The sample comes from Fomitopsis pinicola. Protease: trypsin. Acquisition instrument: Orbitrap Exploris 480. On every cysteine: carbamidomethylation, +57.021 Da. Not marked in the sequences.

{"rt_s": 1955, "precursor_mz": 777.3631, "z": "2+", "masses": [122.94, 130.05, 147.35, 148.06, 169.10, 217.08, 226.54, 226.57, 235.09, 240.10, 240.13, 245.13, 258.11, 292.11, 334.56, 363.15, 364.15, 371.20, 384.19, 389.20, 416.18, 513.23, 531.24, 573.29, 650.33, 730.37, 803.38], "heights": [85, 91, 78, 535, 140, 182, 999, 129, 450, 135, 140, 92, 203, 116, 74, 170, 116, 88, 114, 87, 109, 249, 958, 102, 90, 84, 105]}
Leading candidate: TSSITTTTTEPAAGSE
Reliability: fairly confident, 90%
Elemental formula: C62H104N16O30 | Bond coverage: 6 of 15 | Protein: Protein YOP1 (FOMPIDRAFT_1124144, S8E4K5) | Stretches of unproven order: T1-I4, T5-E10, P11-A12
Marked peaks: 531.24 -> y6; 148.06 -> y1; 235.09 -> y2; 513.23 -> y6-H2O; 258.11 -> b3-H2O; 217.08 -> y2-H2O; 363.15 -> y4; 240.13 -> PAA internal; 169.10 -> PA internal; 292.11 -> y3; 384.19 -> PAAGS internal; 416.18 -> y5-H2O; 573.29 -> b6-H2O; 130.05 -> y1-H2O; 371.20 -> b4-H2O; 389.20 -> b4